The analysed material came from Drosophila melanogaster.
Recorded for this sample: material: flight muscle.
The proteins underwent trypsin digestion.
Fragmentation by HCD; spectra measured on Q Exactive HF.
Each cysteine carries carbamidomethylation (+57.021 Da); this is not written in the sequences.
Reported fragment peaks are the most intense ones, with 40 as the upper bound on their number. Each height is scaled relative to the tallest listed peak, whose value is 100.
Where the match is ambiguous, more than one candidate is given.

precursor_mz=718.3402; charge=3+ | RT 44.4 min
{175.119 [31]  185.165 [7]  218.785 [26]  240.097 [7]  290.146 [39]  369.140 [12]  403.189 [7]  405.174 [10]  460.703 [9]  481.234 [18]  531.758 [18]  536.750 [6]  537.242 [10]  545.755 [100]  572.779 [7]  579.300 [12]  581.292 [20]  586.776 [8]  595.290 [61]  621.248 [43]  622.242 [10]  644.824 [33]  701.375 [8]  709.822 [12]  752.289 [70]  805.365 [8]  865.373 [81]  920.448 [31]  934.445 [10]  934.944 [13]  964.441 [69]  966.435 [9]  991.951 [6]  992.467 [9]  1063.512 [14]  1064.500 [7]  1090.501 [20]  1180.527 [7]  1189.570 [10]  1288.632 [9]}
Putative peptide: GIDHRPNGNEVVIMSEDDR
Assignment confidence: 99%
Modified residues: none; Precursor mass error: +0.9 ppm; Share of listed intensity explained: 76%; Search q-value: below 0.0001; Protein's organism: Drosophila melanogaster
Identified fragments: y1 at 175.12 | y2 at 290.15 | y3 at 405.17 | b9 2+ at 481.23 | b10-H2O 2+ at 536.75 | b10-NH3 2+ at 537.24 | b10 2+ at 545.76 | b5 at 579.30 | b11-NH3 2+ at 586.78 | b11 2+ at 595.29 | y5 at 621.25 | b12 2+ at 644.82 | y6 at 752.29 | y7 at 865.37 | y16 2+ at 934.45 | y16 2+ M+1 at 934.94 | y8 at 964.44 | y17 2+ at 991.95 | y9 at 1063.51 | b10 at 1090.50 | b11 at 1189.57 | b12 at 1288.63